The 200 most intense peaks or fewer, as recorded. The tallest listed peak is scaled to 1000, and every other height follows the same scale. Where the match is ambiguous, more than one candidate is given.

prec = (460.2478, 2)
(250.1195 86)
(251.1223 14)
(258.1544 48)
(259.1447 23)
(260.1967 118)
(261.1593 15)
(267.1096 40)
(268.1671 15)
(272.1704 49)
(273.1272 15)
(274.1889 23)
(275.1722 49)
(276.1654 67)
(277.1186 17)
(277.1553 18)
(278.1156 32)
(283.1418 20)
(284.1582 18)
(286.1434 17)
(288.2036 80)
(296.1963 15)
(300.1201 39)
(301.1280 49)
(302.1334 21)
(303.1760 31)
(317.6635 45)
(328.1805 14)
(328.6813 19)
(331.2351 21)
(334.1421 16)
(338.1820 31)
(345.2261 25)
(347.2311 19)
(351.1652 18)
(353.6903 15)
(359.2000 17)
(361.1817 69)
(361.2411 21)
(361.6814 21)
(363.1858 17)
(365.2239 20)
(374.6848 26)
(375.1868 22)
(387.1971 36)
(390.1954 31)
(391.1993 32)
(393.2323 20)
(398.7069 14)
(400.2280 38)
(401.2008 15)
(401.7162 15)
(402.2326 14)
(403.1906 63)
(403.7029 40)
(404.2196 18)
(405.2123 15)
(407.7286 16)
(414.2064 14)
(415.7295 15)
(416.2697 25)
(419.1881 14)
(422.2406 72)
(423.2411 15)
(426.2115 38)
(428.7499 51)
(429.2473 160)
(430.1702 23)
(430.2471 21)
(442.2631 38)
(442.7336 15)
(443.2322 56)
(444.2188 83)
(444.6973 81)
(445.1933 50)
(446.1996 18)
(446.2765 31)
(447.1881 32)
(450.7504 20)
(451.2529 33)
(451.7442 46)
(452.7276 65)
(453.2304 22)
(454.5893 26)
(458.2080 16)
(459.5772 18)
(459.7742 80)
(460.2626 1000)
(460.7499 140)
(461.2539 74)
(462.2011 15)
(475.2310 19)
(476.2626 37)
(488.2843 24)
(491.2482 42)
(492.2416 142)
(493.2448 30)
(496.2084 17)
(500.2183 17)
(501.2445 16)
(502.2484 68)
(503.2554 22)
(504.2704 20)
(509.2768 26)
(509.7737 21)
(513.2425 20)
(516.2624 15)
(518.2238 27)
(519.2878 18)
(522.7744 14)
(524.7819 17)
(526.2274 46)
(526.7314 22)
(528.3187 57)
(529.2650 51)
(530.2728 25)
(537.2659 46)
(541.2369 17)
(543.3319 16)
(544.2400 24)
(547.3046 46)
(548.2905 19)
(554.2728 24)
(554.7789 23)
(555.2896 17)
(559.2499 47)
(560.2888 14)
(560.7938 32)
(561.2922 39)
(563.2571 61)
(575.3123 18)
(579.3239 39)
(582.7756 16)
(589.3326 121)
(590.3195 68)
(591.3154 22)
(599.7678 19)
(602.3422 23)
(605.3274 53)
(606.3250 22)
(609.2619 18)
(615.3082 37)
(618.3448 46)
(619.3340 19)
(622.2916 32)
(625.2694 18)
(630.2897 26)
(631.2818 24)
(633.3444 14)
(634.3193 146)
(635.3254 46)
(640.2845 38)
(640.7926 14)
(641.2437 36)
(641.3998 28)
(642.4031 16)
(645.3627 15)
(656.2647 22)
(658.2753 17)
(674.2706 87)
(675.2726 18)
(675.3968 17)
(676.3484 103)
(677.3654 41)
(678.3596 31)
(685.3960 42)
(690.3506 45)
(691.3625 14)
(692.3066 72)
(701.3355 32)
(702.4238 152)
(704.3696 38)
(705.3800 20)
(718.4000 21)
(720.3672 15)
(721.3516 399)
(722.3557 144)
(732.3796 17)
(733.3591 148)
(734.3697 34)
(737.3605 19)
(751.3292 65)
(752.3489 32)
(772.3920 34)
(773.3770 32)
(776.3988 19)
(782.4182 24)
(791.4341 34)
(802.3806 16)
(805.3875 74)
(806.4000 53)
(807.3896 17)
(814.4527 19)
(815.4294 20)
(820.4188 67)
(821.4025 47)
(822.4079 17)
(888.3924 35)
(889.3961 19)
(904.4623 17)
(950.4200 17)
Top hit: VVSPDFAGK (confident)
Chemical formula: C42H66N10O13; Monoisotopic mass: 918.4811 Da; Precursor mass error: -0.0 ppm; Matched intensity: 14%; Backbone bonds with an ion: 7 of 8; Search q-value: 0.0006; Organism: Myxococcus xanthus; Measured neutral mass: 918.481 Da; Stretches of unproven order: A7-G8
Peak assignments: 275.17: y(3) | 422.24: y(4) | 537.27: y(5) | 634.32: y(6) | 317.66: y(6)++ | 721.35: y(7) | 361.18: y(7)++ | 820.42: y(8) | 773.38: b(8) | 405.21: y(4)-NH3 | 268.17: b(3)-H2O | 361.68: y(7)++ isotope | 423.24: y(4) isotope | 635.33: y(6) isotope | 722.36: y(7) isotope
Probably mixed in: TREGNDLYHEMQDTK, 4+, precursor 459.96. Ions: 258.15: b(2) | 363.19: y(3) | 387.20: b(3) | 444.22: b(4) | 491.25: y(4) | 751.33: y(6) | 888.39: y(7)

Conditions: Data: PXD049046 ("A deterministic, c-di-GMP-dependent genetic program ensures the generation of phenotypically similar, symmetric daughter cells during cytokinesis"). The origin of the sample is Myxococcus xanthus. The sample: material: cells; treatment: biotin 100 µM and cephalexin 35 µg/ml; time: 4 h; medium: 1% CTT liquid medium; extract: streptavidin enrichment of biotinylated proteins, on-bead tryptic digest. Digestion protease: trypsin. Fragmentation was carried out by HCD, with Orbitrap Exploris 480 as the instrument.